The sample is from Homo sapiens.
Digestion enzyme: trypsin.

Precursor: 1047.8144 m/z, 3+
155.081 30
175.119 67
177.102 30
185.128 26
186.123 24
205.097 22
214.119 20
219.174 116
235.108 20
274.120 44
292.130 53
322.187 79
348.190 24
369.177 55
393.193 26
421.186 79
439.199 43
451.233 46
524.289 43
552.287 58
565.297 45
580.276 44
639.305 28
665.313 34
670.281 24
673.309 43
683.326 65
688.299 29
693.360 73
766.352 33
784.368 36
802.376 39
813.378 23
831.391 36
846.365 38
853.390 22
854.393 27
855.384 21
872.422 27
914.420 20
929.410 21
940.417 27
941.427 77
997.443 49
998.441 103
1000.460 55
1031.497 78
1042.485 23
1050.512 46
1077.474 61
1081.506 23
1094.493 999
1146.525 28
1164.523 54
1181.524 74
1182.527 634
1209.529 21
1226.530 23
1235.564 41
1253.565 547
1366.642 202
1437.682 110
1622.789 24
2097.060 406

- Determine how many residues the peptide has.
  30 amino acid residues.

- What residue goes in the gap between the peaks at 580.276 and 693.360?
  Gap 113.084: leucine or isoleucine (L/I), residue mass 113.084.

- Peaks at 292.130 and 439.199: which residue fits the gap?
  Measured gap 147.069 versus residue mass 147.068: a match to phenylalanine (F).

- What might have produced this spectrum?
  GFSFIMFTSAGSEGTGQALASPGSC[Carbamidomethyl]LEEFR (0.98)

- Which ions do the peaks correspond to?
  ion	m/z
internal-PG	155.081
y1	175.119
a2	177.102
internal-AL	185.128
b2	205.097
internal-FS	235.108
b3-H2O	274.120
b3	292.130
y2	322.187
internal-SFI	348.190
b4-H2O	421.186
b4	439.199
y3	451.233
a5	524.289
b5	552.287
y4	580.276
b6-H2O	665.313
b6	683.326
y5	693.360
y15-H2O++	802.376
y6	853.390
y7	940.417
y8	997.443
y19++	998.441
b9-H2O	1000.460
y9-NH3	1077.474
y9	1094.493
b11	1146.525
y10	1181.524

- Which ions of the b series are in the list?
  b2, b3, b4, b5, b6 and b11.

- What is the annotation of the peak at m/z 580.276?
  m/z 580.276 is due to y4, that is, the last 4 residues (EEFR), charge 1+.

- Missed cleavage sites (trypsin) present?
  No missed cleavages.